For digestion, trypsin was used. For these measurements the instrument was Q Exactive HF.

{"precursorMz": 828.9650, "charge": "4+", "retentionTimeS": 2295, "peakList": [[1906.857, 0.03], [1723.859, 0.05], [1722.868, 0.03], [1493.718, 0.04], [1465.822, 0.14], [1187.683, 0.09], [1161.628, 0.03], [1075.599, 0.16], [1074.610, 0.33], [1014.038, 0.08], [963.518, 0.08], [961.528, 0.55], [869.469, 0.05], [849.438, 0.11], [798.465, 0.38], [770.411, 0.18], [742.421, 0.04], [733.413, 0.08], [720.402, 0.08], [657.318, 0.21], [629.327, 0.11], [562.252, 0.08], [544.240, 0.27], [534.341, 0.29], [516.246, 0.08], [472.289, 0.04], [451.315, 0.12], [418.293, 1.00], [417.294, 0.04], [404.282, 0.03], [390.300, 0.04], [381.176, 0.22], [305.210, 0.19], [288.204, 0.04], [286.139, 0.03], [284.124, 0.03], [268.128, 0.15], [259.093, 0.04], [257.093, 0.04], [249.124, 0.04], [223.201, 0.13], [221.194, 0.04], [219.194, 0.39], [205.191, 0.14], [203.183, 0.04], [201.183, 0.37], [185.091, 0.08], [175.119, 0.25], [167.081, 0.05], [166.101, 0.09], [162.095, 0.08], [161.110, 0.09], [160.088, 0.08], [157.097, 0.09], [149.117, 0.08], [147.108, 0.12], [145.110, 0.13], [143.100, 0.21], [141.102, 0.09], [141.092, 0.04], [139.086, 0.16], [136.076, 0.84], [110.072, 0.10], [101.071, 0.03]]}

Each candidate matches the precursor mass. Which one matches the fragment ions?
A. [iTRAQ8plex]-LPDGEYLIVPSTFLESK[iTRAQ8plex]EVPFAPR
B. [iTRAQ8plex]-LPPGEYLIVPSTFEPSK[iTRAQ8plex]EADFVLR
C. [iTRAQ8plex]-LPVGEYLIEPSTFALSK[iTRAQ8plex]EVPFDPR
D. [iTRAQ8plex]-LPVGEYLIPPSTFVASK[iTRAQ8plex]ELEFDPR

B.

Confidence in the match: 99%
Fragment ions:
175.119 y1
288.204 y2
534.341 y4
720.402 y6
849.438 y7
1465.822 y10
733.413 y10^2
1014.038 y15^2
418.293 b1
798.465 b5
961.528 b6
1074.610 b7
1187.683 b8
390.300 a1
157.097 PS-CO internal
167.081 PS-H2O internal
185.091 PS internal
249.124 TF internal
268.128 PST-H2O internal
284.124 PGE internal
286.139 PST internal
381.176 PPGE internal
544.240 PPGEY internal
562.252 PSTFE internal
657.318 PPGEYL internal
136.076 immonium Y
305.210 intact tag